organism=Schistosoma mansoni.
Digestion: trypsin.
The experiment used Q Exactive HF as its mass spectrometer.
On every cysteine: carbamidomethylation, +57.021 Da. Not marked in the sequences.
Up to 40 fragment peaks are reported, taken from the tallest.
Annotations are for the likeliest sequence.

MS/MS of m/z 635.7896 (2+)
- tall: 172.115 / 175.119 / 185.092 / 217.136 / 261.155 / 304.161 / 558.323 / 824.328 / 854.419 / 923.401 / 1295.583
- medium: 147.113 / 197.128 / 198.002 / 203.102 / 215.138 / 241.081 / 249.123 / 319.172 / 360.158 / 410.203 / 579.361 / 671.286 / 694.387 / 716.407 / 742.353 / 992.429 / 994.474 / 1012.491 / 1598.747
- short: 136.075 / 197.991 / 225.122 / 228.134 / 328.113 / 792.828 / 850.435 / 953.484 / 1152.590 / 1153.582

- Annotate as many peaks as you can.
  175.119 y1+, 579.361 y4+, 694.387 y5+, 854.419 y6+, 1012.491 y8+, 994.474 y8-H2O+, 241.081 b2-H2O+, 328.113 b3-H2O+, 136.075 immonium Y

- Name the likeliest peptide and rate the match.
  (+42.01)-SESACDYLKR
How sure: 0.99

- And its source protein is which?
  Robl_LC7 domain-containing protein (G4LWW9), residues 2 to 11.

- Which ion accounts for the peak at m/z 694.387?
  mz=694.387; ion=y5+; description=the last 5 residues (DYLKR), charge 1+